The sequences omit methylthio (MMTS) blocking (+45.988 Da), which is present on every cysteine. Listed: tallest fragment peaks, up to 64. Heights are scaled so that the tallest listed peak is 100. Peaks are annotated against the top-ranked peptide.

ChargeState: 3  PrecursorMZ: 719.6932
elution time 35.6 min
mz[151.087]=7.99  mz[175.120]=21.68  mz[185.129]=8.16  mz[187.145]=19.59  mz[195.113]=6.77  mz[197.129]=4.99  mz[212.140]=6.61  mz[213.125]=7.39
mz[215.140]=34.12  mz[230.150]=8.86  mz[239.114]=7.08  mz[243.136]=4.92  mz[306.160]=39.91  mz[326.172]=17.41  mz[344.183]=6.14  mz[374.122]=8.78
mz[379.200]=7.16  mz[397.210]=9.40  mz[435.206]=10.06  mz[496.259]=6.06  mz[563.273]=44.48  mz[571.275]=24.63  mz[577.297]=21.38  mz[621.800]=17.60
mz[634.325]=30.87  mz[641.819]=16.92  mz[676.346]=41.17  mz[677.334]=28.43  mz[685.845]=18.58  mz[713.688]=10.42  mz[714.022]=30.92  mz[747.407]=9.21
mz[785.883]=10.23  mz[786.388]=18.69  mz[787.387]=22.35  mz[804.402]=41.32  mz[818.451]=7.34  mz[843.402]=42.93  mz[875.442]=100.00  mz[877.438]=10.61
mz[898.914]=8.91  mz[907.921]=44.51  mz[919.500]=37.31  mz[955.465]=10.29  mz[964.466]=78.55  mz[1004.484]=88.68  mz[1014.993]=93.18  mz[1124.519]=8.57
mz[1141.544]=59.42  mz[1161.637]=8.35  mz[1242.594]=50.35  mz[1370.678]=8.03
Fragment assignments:
y1	175.120
y2	306.160
y3	435.206
y5	676.346
y6	804.402
y7	875.442
y8	1004.484
y9	1141.544
y9++	571.275
y10	1242.594
y10++	621.800
y11	1370.678
y11++	685.845
y13++	785.883
y14++	843.402
y15++	907.921
y16++	964.466
y17++	1014.993
b2	230.150
b7	787.387
b10++	577.297
b11++	641.819
b12++	677.334
y6-H2O	786.388
y9-NH3	1124.519
y15-H2O++	898.914
y16-H2O++	955.465
b2-H2O	212.140
b2-NH3	213.125
p-H2O+++	713.688
p-NH3+++	714.022
int TL-CO	187.145
int TL-H2O	197.129
int TL	215.140
int TH	239.114
int LE	243.136
int TLE-H2O	326.172
int TLE	344.183
int EDE	374.122
Candidates:
1) KTLEDEAKTHEAQIQEMR | 0.99
Molecular formula: C89H149N27O33S | Calculated monoisotopic mass: 2156.0532 Da | Mass error: +2.1 ppm | Backbone bonds with an ion: 15 of 17 | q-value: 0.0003 | Residues whose order the peaks leave open: E6-A7, I14-Q15

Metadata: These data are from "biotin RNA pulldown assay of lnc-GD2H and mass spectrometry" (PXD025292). Material from Mus musculus was analysed. Experimental condition: strain: C2C12; material: myoblast cell protein extract; treatment: biotinylated lnc-GD2H RNA pulldown; extract: streptavidin RNA pulldown, excised gel band. The enzyme used for digestion was trypsin. MS/MS acquired on Q Exactive.